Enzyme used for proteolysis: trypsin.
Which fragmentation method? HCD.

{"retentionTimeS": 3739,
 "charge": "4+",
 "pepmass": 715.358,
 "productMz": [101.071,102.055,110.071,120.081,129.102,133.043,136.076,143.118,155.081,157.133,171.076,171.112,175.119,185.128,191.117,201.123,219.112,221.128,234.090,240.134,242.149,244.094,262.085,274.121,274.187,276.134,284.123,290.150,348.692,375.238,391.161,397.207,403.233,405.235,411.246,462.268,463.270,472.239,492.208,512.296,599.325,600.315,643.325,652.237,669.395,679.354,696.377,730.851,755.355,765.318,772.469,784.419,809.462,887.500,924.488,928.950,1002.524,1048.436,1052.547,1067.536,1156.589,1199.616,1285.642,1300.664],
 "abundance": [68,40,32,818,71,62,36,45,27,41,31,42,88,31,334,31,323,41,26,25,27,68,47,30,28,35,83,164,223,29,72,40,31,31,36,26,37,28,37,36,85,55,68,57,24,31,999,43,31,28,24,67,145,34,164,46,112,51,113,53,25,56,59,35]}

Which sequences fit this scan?
FAALQKLDDPGEIC[Carbamidomethyl]TFQDIPSTHVR
Match probability: 99%

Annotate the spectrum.
  175.12 y1
  274.19 y2
  411.25 y3
  512.30 y4
  599.33 y5
  696.38 y6
  348.69 y6²⁺
  809.46 y7
  405.24 y7²⁺
  924.49 y8
  1052.55 y9
  1199.62 y10
  600.32 y10²⁺
  1300.66 y11
  730.85 y12²⁺
  928.95 y16²⁺
  219.11 b2
  290.15 b3
  403.23 b4
  772.47 b7
  887.50 b8
  1002.52 b9
  1156.59 b11
  1285.64 b12
  643.33 b12²⁺
  679.35 y6-NH3
  191.12 a2
  375.24 a4
  155.08 int. PG
  157.13 int. AL-CO
  185.13 int. AL
  234.09 int. C[Carbamidomethyl]T-CO
  242.15 int. LQ
  244.09 int. QD
  262.09 int. C[Carbamidomethyl]T
  274.12 int. IC[Carbamidomethyl]
  276.13 int. FQ
  284.12 int. PGE
  391.16 int. FQD
  397.21 int. PGEI
  472.24 int. KLDD
  492.21 int. TFQD
  101.07 imm. Q
  102.06 imm. E
  110.07 imm. H
  120.08 imm. F
  133.04 imm. C(cam)